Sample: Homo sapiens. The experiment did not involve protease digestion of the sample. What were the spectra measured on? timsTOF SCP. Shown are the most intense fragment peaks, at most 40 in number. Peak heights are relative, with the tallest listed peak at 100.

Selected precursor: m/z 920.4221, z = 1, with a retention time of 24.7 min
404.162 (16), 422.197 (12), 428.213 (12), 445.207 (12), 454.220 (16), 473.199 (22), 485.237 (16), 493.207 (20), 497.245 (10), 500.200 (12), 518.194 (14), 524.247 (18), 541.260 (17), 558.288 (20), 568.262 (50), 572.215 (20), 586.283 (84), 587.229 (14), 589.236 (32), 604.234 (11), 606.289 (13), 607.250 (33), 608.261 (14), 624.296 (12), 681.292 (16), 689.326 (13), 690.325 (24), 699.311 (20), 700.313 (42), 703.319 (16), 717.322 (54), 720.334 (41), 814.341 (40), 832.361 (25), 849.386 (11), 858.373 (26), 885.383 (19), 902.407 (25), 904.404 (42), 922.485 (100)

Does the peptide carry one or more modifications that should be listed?
Negative.

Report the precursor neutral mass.
919.415 Da, calculated as (m/z − 1.00728) × 1.

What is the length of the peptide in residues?
9 residues long.

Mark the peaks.
- b6, 586.283
- b7, 717.322
- y7, 720.334
- b8-NH3, 814.341
- y6, 607.250
- y6-H2O, 589.236
- precursor-H2O, 902.407
- a6, 558.288
- y5, 493.207
- b7-H2O, 699.311
- b5, 485.237
- internal-NGTM, 404.162
- y6 iso1, 608.261
- a7, 689.326
- b4, 428.213

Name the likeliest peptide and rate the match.
1. AEINGTMNA | 99%

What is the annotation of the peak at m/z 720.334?
At m/z 720.334: y7, corresponding to the last 7 residues (INGTMNA), charge 1+.